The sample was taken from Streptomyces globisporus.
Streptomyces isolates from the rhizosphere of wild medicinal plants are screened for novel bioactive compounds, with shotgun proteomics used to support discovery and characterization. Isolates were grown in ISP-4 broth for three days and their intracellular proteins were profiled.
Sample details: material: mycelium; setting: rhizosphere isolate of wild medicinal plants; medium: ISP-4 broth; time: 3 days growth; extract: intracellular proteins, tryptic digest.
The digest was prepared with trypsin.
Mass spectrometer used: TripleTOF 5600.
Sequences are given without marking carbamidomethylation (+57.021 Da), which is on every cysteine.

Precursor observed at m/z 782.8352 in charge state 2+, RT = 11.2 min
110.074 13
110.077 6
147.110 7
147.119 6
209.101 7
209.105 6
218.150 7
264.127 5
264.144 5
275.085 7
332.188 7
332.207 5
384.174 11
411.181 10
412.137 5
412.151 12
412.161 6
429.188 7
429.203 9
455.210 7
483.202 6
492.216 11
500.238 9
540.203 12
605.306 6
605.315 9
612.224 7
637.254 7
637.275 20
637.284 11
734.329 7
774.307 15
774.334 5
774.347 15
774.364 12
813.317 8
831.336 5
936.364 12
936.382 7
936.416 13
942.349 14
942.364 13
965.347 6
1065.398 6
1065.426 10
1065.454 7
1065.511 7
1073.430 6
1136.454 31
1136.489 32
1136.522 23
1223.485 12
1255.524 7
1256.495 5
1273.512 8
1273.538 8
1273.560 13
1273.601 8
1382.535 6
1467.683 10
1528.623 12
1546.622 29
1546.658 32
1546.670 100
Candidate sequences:
- QYHAESDEICNAK | 99%
PTMs: only the fixed ones
Calculated mass: 1563.6624 Da
Mass error: -4.2 ppm
Intensity explained: 26%
Taxon: Streptomyces globisporus
Residues the ladder does not order: Q1-Y2, S6-D7
Peak annotations:
110.074 13 immonium H
110.077 6 unassigned
147.110 7 y1
147.119 6 unassigned
209.101 7 unassigned
209.105 6 unassigned
218.150 7 y2
264.127 5 unassigned
264.144 5 unassigned
275.085 7 unassigned
332.188 7 y3
332.207 5 unassigned
384.174 11 unassigned
411.181 10 b3-18
412.137 5 unassigned
412.151 12 unassigned
412.161 6 b3-17
429.188 7 b3
429.203 9 unassigned
455.210 7 unassigned
483.202 6 b4-17
492.216 11 y4
500.238 9 unassigned
540.203 12 unassigned
605.306 6 y5
605.315 9 unassigned
612.224 7 unassigned
637.254 7 unassigned
637.275 20 y11^2
637.284 11 unassigned
734.329 7 unassigned
774.307 15 unassigned
774.334 5 precursor-17^2
774.347 15 unassigned
774.364 12 unassigned
813.317 8 b7-18
831.336 5 b7
936.364 12 unassigned
936.382 7 unassigned
936.416 13 y8
942.349 14 unassigned
942.364 13 b8-18
965.347 6 unassigned
1065.398 6 unassigned
1065.426 10 unassigned
1065.454 7 y9
1065.511 7 unassigned
1073.430 6 unassigned
1136.454 31 unassigned
1136.489 32 y10
1136.522 23 unassigned
1223.485 12 unassigned
1255.524 7 y11-18
1256.495 5 unassigned
1273.512 8 unassigned
1273.538 8 y11
1273.560 13 unassigned
1273.601 8 unassigned
1382.535 6 unassigned
1467.683 10 unassigned
1528.623 12 unassigned
1546.622 29 unassigned
1546.658 32 unassigned
1546.670 100 unassigned